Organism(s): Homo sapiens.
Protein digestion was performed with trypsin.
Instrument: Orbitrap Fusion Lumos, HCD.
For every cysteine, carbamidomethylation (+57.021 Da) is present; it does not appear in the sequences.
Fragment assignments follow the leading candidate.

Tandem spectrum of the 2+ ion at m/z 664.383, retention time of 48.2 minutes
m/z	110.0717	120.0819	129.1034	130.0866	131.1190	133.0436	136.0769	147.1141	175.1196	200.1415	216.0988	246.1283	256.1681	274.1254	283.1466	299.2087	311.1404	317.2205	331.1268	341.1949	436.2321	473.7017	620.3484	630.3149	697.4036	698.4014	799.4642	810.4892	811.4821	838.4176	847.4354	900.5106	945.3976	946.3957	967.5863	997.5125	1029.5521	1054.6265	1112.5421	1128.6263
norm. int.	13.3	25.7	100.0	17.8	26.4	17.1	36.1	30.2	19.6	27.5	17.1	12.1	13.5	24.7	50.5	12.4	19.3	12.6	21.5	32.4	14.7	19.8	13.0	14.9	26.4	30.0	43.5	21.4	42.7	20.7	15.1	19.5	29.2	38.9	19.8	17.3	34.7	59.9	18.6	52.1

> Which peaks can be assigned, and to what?
y1-H2O 129.1034
y1-NH3 130.0866
y1 147.1141
b2 200.1415
b3 299.2087
y11-NH3++ 620.3484
y7 799.4642
y8 900.5106
y9 1029.5521
y10 1128.6263

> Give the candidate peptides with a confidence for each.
{"AKVETPLEEAIK": "very strong"}